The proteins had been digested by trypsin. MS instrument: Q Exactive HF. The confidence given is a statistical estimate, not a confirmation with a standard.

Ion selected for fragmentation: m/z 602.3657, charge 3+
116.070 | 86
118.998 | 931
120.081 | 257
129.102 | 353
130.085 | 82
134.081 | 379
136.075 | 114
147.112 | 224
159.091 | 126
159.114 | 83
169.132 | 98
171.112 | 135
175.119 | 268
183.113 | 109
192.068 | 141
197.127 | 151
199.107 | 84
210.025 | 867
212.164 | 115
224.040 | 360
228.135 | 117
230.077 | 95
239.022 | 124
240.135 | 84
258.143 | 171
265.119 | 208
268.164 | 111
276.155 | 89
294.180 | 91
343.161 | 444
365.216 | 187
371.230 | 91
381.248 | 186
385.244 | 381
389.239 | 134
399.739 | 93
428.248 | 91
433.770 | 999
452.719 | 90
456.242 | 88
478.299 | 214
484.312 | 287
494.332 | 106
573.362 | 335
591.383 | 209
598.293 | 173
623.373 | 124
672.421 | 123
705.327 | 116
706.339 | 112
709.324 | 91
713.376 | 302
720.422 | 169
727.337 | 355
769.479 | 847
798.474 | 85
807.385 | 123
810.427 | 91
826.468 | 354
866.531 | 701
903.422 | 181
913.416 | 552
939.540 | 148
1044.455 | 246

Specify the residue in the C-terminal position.
Lysine [K].

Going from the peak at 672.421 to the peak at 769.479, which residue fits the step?
A residue mass of 97.053, that of proline (P), matches the observed gap of 97.058.

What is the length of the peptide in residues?
Peptide length = 16 residues.

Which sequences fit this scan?
INDIKELLPPVALLEK, 0.99

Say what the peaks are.
129.102 -> y1-H2O; 130.085 -> y1-NH3; 147.112 -> y1; 228.135 -> b2; 258.143 -> y2-H2O; 268.164 -> int(PVA); 276.155 -> y2; 294.180 -> int(PPV); 343.161 -> b3; 365.216 -> int(PPVA); 371.230 -> y3-H2O; 381.248 -> int(PVAL); 385.244 -> y7(2+); 389.239 -> y3; 428.248 -> a4; 433.770 -> y8(2+); 456.242 -> b4; 478.299 -> int(PPVAL); 484.312 -> y4-H2O; 494.332 -> int(PVALL); 573.362 -> y5; 591.383 -> int(PPVALL); 623.373 -> int(PVALLE); 672.421 -> y6; 713.376 -> b6; 769.479 -> y7; 798.474 -> a7; 826.468 -> b7; 866.531 -> y8; 939.540 -> b8